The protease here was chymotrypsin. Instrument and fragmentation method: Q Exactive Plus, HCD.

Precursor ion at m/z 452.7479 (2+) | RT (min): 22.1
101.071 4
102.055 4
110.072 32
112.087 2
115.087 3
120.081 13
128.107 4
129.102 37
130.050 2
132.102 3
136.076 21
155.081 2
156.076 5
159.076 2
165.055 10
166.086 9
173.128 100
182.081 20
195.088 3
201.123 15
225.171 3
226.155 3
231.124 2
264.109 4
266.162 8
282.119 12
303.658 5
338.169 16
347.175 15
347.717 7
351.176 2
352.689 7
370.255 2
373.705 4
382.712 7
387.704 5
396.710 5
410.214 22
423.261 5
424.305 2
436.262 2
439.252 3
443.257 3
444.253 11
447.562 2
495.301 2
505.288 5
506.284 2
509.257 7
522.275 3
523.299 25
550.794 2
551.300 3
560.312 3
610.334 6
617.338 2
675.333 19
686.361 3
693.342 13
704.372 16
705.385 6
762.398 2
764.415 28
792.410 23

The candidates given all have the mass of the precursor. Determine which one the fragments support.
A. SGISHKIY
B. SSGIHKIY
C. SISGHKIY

Option C: SISGHKIY.

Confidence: almost certain, 99%
Fragment matches:
110.072: imm(H)
136.076: imm(Y)
173.128: a2
182.081: y1
201.123: b2
264.109: internal SGH-H2O
282.119: internal SGH
352.689: y6++
410.214: internal SGHK
423.261: y3
560.312: y4
610.334: b6
617.338: y5
686.361: y6-H2O
704.372: y6